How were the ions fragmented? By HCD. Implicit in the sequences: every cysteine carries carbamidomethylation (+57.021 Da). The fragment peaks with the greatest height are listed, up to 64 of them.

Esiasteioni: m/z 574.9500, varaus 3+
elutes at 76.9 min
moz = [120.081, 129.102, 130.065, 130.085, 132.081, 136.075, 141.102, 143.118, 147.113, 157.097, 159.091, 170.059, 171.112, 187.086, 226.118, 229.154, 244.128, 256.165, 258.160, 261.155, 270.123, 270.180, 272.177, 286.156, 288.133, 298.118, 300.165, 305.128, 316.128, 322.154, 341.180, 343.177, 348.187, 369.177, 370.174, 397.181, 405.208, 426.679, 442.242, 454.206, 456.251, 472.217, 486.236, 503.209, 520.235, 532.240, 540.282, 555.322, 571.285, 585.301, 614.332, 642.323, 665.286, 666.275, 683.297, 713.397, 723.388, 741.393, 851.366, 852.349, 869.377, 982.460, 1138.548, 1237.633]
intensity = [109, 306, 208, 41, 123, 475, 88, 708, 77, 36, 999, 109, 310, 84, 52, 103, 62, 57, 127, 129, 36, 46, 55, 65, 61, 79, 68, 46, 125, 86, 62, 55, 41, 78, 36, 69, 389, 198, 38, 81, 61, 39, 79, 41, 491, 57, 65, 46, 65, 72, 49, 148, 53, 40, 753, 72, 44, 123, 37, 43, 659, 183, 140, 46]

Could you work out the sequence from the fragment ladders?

Precursor at m/z 574.9500 and 3+, hence neutral mass 1721.828 Da.

y series (read from the C-terminus; start 19.018, water plus a proton):
y1 147.113: +128.095 = K
y2 261.155: +114.042 = N
y3 348.187: +87.032 = S
y4 405.208: +57.021 = G
y5 520.235: +115.027 = D
y6 683.297: +163.062 = Y
y7 869.377: +186.080 = W
y8 982.460: +113.083 = L/I
From the end of the y ladder to the whole peptide (MH+): 740.38 = a gap, not read here

The b ions, taken from the N-terminus, build up from a proton (1.007):
b 157.097: +156.090 = perhaps R, or G + V (order unknown)
b 472.217: +315.120 = perhaps E + W (order unknown)
b 571.285: +99.068 = V
b 642.323: +71.038 = A
b 741.393: +99.070 = V

So far the sequence reads {156.090}{315.120}VAVLWYDGSNK, with masses in place of the unread parts. Leu and Ile weigh the same, so both are written L.

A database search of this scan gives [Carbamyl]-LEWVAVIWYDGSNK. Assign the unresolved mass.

156.090: [Carbamyl]-L, 156.090 by calculation
315.120: EW, 315.122 by calculation
The whole peptide comes to 1721.841 Da, against 1721.828 measured.

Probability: 90%
Ions assigned: 129.10 = a1; 130.09 = y1-NH3; 136.08 = imm. Y; 143.12 = VA-CO internal; 147.11 = y1; 157.10 = b1; 159.09 = imm. W; 171.11 = VA internal; 244.13 = y2-NH3; 258.16 = WV-CO internal; 261.16 = y2; 270.18 = VAV internal; 286.16 = WV internal; 288.13 = EW-CO internal; 298.12 = EW-H2O internal; 316.13 = EW internal; 348.19 = y3; 405.21 = y4; 426.68 = y7-NH3++; 454.21 = b3-H2O; 472.22 = b3; 486.24 = EWVA internal; 503.21 = y5-NH3; 520.24 = y5; 571.29 = b4; 614.33 = a5; 642.32 = b5; 665.29 = y6-H2O; 666.28 = y6-NH3; 683.30 = y6; 713.40 = a6; 741.39 = b6; 851.37 = y7-H2O; 852.35 = y7-NH3; 869.38 = y7; 982.46 = y8